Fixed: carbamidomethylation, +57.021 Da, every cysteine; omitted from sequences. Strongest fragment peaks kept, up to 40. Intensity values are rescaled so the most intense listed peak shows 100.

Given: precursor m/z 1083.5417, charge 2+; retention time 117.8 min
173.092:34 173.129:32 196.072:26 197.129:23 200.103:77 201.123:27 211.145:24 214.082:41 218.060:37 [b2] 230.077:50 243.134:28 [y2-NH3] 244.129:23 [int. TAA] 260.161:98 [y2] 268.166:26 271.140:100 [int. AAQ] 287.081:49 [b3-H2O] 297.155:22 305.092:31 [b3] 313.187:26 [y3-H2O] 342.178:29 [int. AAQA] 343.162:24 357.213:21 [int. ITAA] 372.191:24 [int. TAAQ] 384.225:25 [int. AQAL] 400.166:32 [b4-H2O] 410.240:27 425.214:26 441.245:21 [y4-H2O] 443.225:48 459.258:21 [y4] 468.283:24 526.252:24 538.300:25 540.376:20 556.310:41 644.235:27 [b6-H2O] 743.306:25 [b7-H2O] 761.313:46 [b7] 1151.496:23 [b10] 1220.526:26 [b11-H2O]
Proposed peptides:
  GCSIEDVYNLSIITAAQALQ [90%]
PTMs: only the fixed ones
Molecular formula: C93H152N24O33S
Precursor error: +0.7 ppm
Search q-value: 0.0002
Source protein: Phosphate acetyltransferase (pta, P65862)
Residues: 309-328
Organism: Staphylococcus aureus
Stretches of unproven order: G1-C2, I4-V7, Y8-L10, S11-A16, Q17-A18, L19-Q20

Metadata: The specimen is from Staphylococcus aureus. Recorded for this sample: strain: SA191REV (sequence type 239); material: cells; medium: LB. The proteins were cleaved with trypsin. The peptides were measured on Q Exactive HF.